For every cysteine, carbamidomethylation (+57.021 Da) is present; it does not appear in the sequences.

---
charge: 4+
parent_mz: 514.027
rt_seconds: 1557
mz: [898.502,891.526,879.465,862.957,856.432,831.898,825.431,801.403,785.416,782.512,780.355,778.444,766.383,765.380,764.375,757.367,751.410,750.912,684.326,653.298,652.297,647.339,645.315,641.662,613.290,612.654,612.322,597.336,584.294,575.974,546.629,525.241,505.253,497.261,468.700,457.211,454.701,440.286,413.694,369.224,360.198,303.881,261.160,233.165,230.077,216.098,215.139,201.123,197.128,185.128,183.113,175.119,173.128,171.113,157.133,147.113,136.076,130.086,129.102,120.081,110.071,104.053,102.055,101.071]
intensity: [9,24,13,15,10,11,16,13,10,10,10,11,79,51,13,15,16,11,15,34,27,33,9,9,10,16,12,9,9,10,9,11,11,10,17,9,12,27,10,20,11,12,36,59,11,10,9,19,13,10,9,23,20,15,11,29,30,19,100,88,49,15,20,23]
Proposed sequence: LSQSHSNTGHIINKLFEK (99%)
Mods: none | Theoretical neutral mass: 2052.0752 Da | Backbone bonds with an ion: 9 of 17 | Measured neutral mass: 2052.079 Da | Order not shown by the fragments: S6-H10, N13-E17
Peak labels: 101.071 -> imm Q | 102.055 -> imm E | 110.071 -> imm H | 120.081 -> imm F | 129.102 -> y1-H2O | 130.086 -> y1-NH3 | 147.113 -> y1 | 173.128 -> a2 | 183.113 -> b2-H2O | 201.123 -> b2 | 525.241 -> b10++ | 546.629 -> y14+++ | 647.339 -> y17+++ | 750.912 -> y13++ | 751.410 -> y13++ M+1 | 778.444 -> y6 | 862.957 -> y15++ | 891.526 -> y7

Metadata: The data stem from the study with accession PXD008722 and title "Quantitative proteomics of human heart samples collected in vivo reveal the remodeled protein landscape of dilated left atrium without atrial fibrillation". Sample organism: Homo sapiens. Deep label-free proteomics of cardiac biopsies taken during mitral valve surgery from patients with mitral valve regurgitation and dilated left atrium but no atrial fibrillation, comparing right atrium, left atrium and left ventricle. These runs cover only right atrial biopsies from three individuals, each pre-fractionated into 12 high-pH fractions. Recorded for this sample: material: right atrium biopsy; clinical group: mitral valve regurgitation; fraction: 6. Proteolysis was carried out with trypsin. How were the spectra acquired? On Q Exactive, using HCD.